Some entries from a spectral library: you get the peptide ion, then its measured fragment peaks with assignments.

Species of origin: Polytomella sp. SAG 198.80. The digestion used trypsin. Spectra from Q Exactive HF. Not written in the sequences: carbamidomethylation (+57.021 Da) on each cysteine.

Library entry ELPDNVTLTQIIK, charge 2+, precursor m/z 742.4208
120.08 4
129.10 3 y1-H2O
171.15 4
199.14 5
201.11 3
213.09 7 internal PD
215.14 11 a2
229.10 4
260.20 3 y2
299.13 4
327.13 23 internal PDN
339.20 4
343.20 5 internal LTQ
376.17 5
390.20 4
398.20 10
414.16 14
426.19 10
444.24 4 internal TLTQ
456.28 3 internal LTQI
468.18 3
475.24 3
485.20 9
487.21 7
501.34 4 y4
504.24 11
509.23 4
527.25 4 internal PDNVT
552.23 3 b5-NH3
557.33 5
583.36 7
602.39 19 y5
604.30 5
612.34 8
621.35 13 y11++
622.31 4
625.27 3
637.29 3
640.33 6 internal PDNVTL
643.30 7
660.33 33
685.31 4
715.47 18 y6
723.35 6
770.44 3
774.35 3
791.37 32
816.52 100 y7
834.39 3
851.41 10
869.44 9
885.48 4
890.43 18
915.58 21 y8
936.47 6
954.48 10
964.49 7
982.51 10
1029.63 32 y9
1037.50 16
1144.66 60 y10
1155.62 19
1241.71 37 y11
1266.59 24
Assignment confidence: 99%

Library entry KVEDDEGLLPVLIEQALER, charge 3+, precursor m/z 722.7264
120.08 3
136.08 2
169.13 4 internal PV-CO
175.12 3 y1
197.13 4 internal PV
199.18 1
219.15 2
304.16 1 y2
310.21 5 internal LPV
371.19 1 internal IEQ
417.13 1 internal DDEG
417.24 3 y3
459.25 1
488.28 8 y4
551.29 1
584.34 3 y10++
587.27 2 b5
599.31 3 y5-NH3
616.34 19 y5
619.33 2
621.35 2
626.36 2
641.23 4
648.34 9
659.25 3
672.31 2
691.35 2
727.35 11
745.38 54 y6
755.32 3 b7-H2O
762.39 3
765.81 2
773.33 19 b7
785.37 5
817.39 4
835.41 5
840.41 5
858.46 65 y7
868.44 6
870.42 11
882.42 4
886.41 61 b8
893.42 4
902.41 4
927.93 32
955.51 10
971.55 85 y8
981.48 7 b9-H2O
999.50 76 b9
1022.44 5
1070.62 29 y9
1167.67 100 y10
1180.59 6
1195.61 25 b11
Assignment confidence: 99%

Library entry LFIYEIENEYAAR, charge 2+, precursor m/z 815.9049
120.08 3 F immonium
129.10 2
136.07 3 Y immonium
147.11 2
175.12 2 y1
201.12 5
233.16 8 a2
249.16 2 internal IY-CO
261.16 11 b2
277.15 2 internal IY
293.11 2 internal YE
357.21 2
374.24 3 b3
406.20 3 internal IYE
441.24 2
459.25 26
480.25 6 y4
487.22 2
522.31 2
553.26 3 internal FIYE
558.32 2
579.32 2
609.29 3 y5
632.25 2
645.34 2
672.35 2
690.33 3
723.34 14 y6
727.37 2
773.42 3
780.39 2
797.44 2
803.41 3
834.37 3 y7-H2O
852.38 28 y7
886.49 5
916.49 10
926.49 2
944.46 3
948.43 7
957.52 14
961.46 3
965.47 42 y8
979.47 3
986.55 9
1035.47 9
1039.54 3
1056.59 11
1076.49 11 y9-H2O
1094.50 52 y9
1112.58 6
1114.53 11
1127.62 16
1130.53 6
1142.54 5
1155.56 12
1198.66 12
1227.62 17
1255.61 19
1257.57 100 y10
1370.65 45 y11
1383.67 29
1400.73 41
1454.73 18
Assignment confidence: 99%

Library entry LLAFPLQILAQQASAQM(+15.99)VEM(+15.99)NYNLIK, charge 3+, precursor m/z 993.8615
120.08 5 F immonium
147.11 5 y1
199.18 13 a2
200.10 5
227.18 29 b2
260.20 6 y2
268.16 5
276.12 11
283.14 8
287.15 12
298.21 33 b3
311.14 8
313.19 6 internal LAQ
332.20 6 internal LAF
339.20 38 internal PLQ
350.10 7
357.21 8
373.28 7 y3
417.28 11 a4
421.18 5
441.25 8 internal LAQQ
445.28 9 b4
452.29 18 internal PLQI
466.23 9
487.32 14 y4
492.37 6
505.23 8
509.22 7
512.28 7
518.27 5
554.33 7
565.37 25 internal PLQIL
569.26 7
581.31 6
609.31 8
636.41 28 internal PLQILA
650.38 11 y5
661.34 15
670.39 15
732.37 32
764.45 22
766.44 10
783.49 77
814.38 21
847.42 24
896.56 50 b8
911.47 30 y7
915.47 17
960.49 63
976.50 63
1028.54 23
1040.51 100 y8
1067.65 65
1075.56 37
1080.67 22 b10
1139.58 63 y9
1175.61 25
1195.59 54
1222.59 59
1230.67 25
1295.64 33
1421.72 48
1444.75 36
1631.93 68
Assignment confidence: 98%